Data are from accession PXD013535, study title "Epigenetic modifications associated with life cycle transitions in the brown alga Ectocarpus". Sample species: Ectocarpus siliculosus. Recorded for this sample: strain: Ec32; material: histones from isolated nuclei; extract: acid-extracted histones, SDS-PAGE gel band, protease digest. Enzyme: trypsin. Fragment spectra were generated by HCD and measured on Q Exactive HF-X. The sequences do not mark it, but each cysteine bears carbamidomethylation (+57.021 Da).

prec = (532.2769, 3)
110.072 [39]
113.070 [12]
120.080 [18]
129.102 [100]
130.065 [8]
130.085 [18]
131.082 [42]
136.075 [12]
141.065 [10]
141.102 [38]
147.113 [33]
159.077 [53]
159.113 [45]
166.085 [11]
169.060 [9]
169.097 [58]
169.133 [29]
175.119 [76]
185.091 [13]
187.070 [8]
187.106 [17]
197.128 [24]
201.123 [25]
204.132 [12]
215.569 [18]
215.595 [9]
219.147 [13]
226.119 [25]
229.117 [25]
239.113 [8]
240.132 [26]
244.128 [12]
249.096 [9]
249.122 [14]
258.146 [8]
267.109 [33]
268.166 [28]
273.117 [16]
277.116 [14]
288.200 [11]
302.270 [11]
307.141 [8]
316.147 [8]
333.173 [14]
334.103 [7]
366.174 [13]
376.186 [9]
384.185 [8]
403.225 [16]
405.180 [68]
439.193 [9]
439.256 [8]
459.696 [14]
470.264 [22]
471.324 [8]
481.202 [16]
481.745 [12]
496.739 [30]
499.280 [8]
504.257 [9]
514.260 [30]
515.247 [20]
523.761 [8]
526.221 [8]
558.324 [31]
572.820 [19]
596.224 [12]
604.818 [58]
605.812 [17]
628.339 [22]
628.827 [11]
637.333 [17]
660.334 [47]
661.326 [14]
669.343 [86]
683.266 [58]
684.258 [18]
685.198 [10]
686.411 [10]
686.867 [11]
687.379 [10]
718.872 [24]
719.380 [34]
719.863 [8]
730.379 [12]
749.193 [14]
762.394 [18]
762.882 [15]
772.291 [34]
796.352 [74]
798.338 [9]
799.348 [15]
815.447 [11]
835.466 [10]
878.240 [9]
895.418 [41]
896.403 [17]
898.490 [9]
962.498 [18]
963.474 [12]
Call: ASVEFVM[Oxidation]EKPKGEK
P(correct): 99%
Modifications: oxidation on M7
Chemical formula: C70H115N17O23S
Calculated mass: 1593.8072 Da
Mass error: +1.0 ppm
Intensity explained: 36%
Cleavages seen: 11 of 13
Species: Ectocarpus siliculosus
Labelled peaks: 129.102 = y1-H2O, 669.343 = y11++, 405.180 = int(M[Oxidation]EK), 604.818 = y10++, 159.077 = b2, 660.334 = b12++, 131.082 = a2, 719.380 = y12++ 13C, 147.113 = y1, 558.324 = y5, 240.132 = b3-H2O, 718.872 = y12++, 572.820 = y10-CH4SO++, 762.394 = y13++, 962.498 = y8, 130.085 = y1-NH3, 120.080 = F immonium, 333.173 = y3, 481.745 = y8++, 815.447 = y7, 686.411 = y6, 141.065 = b2-H2O, 376.186 = int(VEF), 316.147 = y3-NH3, 258.146 = b3